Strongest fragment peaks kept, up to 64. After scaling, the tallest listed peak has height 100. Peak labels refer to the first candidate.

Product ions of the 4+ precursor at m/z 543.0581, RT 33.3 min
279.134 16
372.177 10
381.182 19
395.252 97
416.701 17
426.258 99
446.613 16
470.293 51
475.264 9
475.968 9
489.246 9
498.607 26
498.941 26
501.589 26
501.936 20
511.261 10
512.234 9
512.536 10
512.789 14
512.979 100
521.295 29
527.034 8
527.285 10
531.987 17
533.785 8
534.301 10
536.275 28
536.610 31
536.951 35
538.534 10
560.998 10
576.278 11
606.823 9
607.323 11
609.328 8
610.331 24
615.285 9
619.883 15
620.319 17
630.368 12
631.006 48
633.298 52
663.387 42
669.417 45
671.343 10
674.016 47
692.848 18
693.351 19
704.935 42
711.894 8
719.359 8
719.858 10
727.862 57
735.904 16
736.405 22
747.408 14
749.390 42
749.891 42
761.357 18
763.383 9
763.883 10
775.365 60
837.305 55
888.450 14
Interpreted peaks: 489.246: y4, 576.278: y5, 633.298: y6, 761.357: y7, 381.182: y7^2, 416.701: y8^2, 619.883: b11^2, 669.417: b12^2, 446.613: b12^3, 704.935: b13^2, 470.293: b13^3, 512.979: b14^3, 531.987: b15^3, 560.998: b16^3, 630.368: b18^3, 663.387: b19^3, 615.285: y6-H2O, 372.177: y7-H2O^2
Likeliest peptide: KLLRKNEALTAVAQGSAHVY [90%]
Mods: none; Chemical formula: C96H161N29O28; Calculated mass: 2168.2066 Da; Precursor error: -1.5 ppm; Bonds covered: 8 of 19; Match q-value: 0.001; Species: Chlamydomonas reinhardtii; Observed mass: 2168.203 Da

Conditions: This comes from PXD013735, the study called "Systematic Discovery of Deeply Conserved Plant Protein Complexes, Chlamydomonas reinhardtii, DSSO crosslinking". The sample originates from Chlamydomonas reinhardtii. Experimental condition: run type: fraction series; strain: UTEX 90; material: whole-cell native extract; treatment: DSSO crosslinking (0.5 mM, 1 hour); extract: size exclusion chromatography fraction of native extract; fraction: SEC fraction 6. Proteins were digested with chymotrypsin. These are CID spectra acquired on Orbitrap Fusion Lumos.